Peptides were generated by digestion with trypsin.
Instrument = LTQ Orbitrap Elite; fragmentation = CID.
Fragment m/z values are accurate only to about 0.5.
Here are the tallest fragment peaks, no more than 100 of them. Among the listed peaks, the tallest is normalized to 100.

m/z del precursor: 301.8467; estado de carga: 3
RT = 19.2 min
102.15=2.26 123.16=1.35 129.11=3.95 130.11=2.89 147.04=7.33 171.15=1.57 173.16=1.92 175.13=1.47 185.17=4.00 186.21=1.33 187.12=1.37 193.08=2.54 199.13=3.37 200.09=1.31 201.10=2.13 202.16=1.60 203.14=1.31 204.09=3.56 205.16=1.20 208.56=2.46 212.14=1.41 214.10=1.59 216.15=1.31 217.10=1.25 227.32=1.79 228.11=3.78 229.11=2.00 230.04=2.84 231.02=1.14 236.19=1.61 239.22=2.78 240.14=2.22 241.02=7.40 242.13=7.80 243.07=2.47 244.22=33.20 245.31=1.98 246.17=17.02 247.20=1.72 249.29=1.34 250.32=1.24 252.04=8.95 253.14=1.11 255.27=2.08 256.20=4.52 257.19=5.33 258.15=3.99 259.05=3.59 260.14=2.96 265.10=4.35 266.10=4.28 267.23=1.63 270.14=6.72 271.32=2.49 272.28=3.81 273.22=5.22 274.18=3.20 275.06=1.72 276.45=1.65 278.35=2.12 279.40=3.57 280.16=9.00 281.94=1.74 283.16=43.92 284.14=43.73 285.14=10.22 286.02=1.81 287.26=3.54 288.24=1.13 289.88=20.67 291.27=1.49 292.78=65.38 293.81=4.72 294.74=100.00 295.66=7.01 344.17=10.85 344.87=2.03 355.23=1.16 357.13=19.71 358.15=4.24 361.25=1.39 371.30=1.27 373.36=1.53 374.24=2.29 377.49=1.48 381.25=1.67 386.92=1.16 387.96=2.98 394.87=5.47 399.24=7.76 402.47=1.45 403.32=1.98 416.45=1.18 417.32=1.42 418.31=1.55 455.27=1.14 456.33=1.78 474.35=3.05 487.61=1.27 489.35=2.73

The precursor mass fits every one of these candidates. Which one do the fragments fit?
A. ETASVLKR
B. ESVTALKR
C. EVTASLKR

Option B, ESVTALKR.

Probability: 0.95
Marked peaks:
244.22 y4++
294.74 y5++
344.17 y6++